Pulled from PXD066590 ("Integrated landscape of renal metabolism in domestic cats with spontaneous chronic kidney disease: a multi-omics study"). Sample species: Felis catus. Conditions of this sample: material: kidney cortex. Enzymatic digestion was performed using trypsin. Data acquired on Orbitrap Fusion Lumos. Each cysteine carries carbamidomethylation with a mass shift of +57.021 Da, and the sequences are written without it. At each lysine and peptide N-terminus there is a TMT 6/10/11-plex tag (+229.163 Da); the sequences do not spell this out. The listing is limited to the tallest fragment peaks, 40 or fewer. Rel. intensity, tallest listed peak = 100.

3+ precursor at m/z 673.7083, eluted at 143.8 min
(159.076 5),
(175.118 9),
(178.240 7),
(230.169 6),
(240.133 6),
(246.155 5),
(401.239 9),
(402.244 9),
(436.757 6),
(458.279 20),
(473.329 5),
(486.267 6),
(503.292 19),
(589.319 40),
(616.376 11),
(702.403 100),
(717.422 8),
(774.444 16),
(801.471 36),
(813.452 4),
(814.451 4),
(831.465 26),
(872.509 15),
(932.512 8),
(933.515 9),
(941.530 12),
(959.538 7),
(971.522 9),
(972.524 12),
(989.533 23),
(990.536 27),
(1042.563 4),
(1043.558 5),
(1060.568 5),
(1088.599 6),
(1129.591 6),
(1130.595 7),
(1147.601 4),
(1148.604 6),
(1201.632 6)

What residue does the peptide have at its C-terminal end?
That is arginine (R).

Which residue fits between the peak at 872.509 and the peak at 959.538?
Observed difference: 87.029. Matching residue: serine (S). Residue mass: 87.032.

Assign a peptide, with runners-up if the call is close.
- LDMLVASAGTGGTITGVAR, probability 99%

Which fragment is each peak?
| m/z | ion |
|---|---|
| 175.118 | y1 |
| 246.155 | y2 |
| 402.244 | y4 |
| 503.292 | y5 |
| 616.376 | y6 |
| 717.422 | y7 |
| 774.444 | y8 |
| 831.465 | y9 |
| 932.512 | y10 |
| 989.533 | y11 |
| 1060.568 | y12 |
| 1147.601 | y13 |
| 458.279 | b2 |
| 589.319 | b3 |
| 702.403 | b4 |
| 801.471 | b5 |
| 872.509 | b6 |
| 959.538 | b7 |
| 486.267 | y5-NH3 |
| 813.452 | y9-H2O |
| 971.522 | y11-H2O |
| 1042.563 | y12-H2O |
| 1129.591 | y13-H2O |
| 941.530 | b7-H2O |
| 159.076 | int AS |
| 230.169 | tag ion |
| 814.451 | y9-H2O M+1 |
| 933.515 | y10 M+1 |
| 990.536 | y11 M+1 |
| 1043.558 | y12-H2O M+1 |
| 1130.595 | y13-H2O M+1 |

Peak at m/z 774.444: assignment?
m/z 774.444 is y8: the last 8 residues (GTITGVAR), charge 1+.

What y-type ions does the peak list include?
y1, y2, y4, y5, y6, y7, y8, y9, y10, y11, y12 and y13.

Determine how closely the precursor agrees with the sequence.
Using the theoretical m/z of 673.7084, one obtains an error of -0.1 ppm.

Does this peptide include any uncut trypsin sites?
None present.